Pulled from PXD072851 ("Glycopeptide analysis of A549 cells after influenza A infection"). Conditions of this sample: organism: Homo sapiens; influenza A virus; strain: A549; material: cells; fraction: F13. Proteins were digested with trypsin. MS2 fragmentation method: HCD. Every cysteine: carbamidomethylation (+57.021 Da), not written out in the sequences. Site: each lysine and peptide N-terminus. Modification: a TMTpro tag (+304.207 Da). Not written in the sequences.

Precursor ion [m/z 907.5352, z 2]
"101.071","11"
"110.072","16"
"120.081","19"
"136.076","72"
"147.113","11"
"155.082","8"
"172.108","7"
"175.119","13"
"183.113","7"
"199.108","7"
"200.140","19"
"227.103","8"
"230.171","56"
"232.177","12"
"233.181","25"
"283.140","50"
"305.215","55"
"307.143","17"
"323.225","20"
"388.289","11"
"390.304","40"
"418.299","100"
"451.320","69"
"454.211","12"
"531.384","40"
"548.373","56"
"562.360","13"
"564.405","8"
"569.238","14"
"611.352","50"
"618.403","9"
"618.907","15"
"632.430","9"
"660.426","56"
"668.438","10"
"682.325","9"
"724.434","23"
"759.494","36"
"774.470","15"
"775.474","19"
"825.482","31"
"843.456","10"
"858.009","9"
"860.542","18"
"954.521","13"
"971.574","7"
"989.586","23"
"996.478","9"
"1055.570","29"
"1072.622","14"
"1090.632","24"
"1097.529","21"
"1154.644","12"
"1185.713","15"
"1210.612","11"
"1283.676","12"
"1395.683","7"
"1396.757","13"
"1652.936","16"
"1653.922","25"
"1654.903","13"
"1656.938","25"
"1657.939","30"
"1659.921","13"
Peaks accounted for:
intact tag: 305.215
a1: 390.304
b1: 418.299
y1: 451.320
b2: 531.384
y2: 611.352
a3: 632.430
b3: 660.426
y3: 724.434
b4: 759.494
y4: 825.482
b5: 860.542
y5: 954.521
b6-H2O: 971.574
b6: 989.586
y6: 1055.570
b7-H2O: 1072.622
b7: 1090.632
y7: 1154.644
b8-H2O: 1185.713
y8: 1283.676
y9: 1396.757
Best hit: LIEVTETICK 0.99
Modifications: only the fixed ones
Molecular formula: C68[13C]14H142N14[15N]4O24S
Theoretical neutral mass: 1813.0516 Da
Share of listed intensity explained: 48%
Bond coverage: 9 of 9
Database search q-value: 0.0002
Source protein: Protein canopy homolog 3 (CNPY3, Q9BT09)
Species: Homo sapiens
Precursor neutral mass: 1813.056 Da